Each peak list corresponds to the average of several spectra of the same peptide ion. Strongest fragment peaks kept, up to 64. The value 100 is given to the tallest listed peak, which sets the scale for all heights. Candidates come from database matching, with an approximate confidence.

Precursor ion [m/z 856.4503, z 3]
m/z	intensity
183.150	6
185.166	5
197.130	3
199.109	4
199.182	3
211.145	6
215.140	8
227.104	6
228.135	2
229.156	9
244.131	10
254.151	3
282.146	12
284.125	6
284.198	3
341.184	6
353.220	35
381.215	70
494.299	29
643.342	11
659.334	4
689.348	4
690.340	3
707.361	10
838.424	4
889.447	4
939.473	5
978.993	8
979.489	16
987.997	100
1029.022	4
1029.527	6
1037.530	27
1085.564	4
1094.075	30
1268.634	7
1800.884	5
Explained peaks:
197.130: internal-VP
199.109: internal-PT
215.140: internal-TL
254.151: a3+
282.146: b3+
284.198: internal-AVL
353.220: a4+
381.215: b4+
494.299: b5+
689.348: y5-H2O+
690.340: y5-NH3+
707.361: y5+
838.424: y13++
939.473: y15++
1029.022: y17-NH3++
1029.527: y17-NH3++ M+1
1037.530: y17++
1085.564: y18-NH3++
1094.075: y18++
Best match: Q[Gln->pyro-Glu]VAVLVPTTLLAQQHYDNFRDR - 0.90
Elemental formula: C115H179N33O34
Monoisotopic mass: 2566.3292 Da
Intensity explained: 56%
Backbone bonds with an ion: 6 of 21
Protein's organism: Escherichia coli

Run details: Derived from Escherichia coli. Fragmentation was carried out by HCD.